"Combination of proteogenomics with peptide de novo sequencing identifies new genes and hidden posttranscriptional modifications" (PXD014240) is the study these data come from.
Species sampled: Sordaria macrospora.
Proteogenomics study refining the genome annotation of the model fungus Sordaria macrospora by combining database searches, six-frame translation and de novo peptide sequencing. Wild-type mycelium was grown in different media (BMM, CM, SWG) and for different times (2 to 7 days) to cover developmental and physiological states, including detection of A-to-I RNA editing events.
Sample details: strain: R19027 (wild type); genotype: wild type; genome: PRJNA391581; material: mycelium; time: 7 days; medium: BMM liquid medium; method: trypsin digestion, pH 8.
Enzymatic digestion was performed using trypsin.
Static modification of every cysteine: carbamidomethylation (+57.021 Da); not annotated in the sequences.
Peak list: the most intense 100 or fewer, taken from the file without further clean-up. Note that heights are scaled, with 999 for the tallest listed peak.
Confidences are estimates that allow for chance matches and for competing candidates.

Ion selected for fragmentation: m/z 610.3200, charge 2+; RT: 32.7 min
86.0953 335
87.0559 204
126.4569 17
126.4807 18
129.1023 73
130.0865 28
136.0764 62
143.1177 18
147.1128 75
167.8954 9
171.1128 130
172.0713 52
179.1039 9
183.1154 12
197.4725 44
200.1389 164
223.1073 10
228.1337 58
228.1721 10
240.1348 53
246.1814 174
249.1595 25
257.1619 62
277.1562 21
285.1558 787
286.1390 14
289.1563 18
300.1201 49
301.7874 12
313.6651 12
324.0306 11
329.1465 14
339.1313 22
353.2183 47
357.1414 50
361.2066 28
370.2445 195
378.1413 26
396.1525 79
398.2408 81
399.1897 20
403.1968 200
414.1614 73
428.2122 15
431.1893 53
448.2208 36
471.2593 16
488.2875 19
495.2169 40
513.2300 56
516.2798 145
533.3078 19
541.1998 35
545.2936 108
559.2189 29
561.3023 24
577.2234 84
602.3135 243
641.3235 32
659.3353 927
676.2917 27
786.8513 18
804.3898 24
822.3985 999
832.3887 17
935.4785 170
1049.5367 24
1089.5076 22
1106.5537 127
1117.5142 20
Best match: LGNLYGGPSDVK (99%)
Elemental formula: C54H86N14O18 | Explained intensity: 80% | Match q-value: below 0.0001 | Protein: cAMP-dependent protein kinase (SMACR_07080, A0A8S8ZHK5) | Protein's organism: Sordaria macrospora | Stretches of unproven order: P8-S9
Peak assignments:
mz,ion
822.3985,y(8)
659.3353,y(7)
285.1558,b(3)
86.0953,imm. L/I
602.3135,y(6)
87.0559,imm. N
370.2445,a(4)
246.1814,y(2)
935.4785,y(9)
200.1389,NL-CO internal
171.1128,b(2)
1106.5537,y(11)
545.2936,y(5)
398.2408,b(4)
147.1128,y(1)
129.1023,y(1)-H2O
136.0764,imm. Y
257.1619,a(3)
228.1337,NL internal
172.0713,GN internal
357.1414,GPSD internal
300.1201,PSD internal
448.2208,GNLY internal
641.3235,y(7)-H2O
361.2066,y(3)
130.0865,y(1)-NH3
249.1595,LY-CO internal
561.3023,b(5)
804.3898,y(8)-H2O
277.1562,LY internal
399.1897,PSDV internal
533.3078,a(5)
143.1177,a(2)
228.1721,y(2)-H2O